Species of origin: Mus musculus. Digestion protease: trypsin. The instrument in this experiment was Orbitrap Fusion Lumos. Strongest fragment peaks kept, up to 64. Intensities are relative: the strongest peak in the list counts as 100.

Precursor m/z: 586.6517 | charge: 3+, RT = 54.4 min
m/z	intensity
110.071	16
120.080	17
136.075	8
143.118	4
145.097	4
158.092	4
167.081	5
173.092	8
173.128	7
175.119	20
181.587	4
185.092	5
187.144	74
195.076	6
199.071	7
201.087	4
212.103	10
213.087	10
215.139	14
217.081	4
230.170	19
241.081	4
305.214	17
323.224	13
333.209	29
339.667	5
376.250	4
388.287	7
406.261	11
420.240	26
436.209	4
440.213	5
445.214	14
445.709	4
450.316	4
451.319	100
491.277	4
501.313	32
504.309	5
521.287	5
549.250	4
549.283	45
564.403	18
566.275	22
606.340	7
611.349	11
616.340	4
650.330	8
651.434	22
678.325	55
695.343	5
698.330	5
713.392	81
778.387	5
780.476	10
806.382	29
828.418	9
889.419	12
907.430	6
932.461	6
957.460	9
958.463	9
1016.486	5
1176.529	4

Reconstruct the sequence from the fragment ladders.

A neutral mass of 1756.933 Da follows from the precursor at m/z 586.6517 with charge 3+.

Here is the y series, read from the C-terminus and starting from water plus a proton (19.018):
y1 451.319: +432.301 = K(+304.21)
y2 564.403: +113.084 = L/I
y3 651.434: +87.031 = S
y4 780.476: +129.042 = E
Delta (MH+ - last y): 977.46 = a gap of unknown composition

In the b series, reading runs from the N-terminus and begins at a proton (1.007):
b1 420.240: +419.233 = D with the terminal +304.21
b2 549.283: +129.043 = E
b3 678.325: +129.042 = E
b4 806.382: +128.057 = Q
b5 907.430: +101.048 = T

The complement of y 780.476 lies 71.04 from b 907.430: A

For the matched peptide, (tmtpro)-DEEQTAESIK(tmtpro), the calculated mass is 1756.934 Da. Caveat: nothing in these steps tells L from I.

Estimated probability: 99%
Fragment annotation:
| m/z | ion |
|---|---|
| 305.214 | cleaved tag |
| 420.240 | b1 |
| 451.319 | y1 |
| 521.287 | a2 |
| 549.283 | b2 |
| 564.403 | y2 |
| 650.330 | a3 |
| 651.434 | y3 |
| 678.325 | b3 |
| 778.387 | a4 |
| 780.476 | y4 |
| 806.382 | b4 |
| 889.419 | b5-H2O |
| 907.430 | b5 |
| 1176.529 | b8-H2O |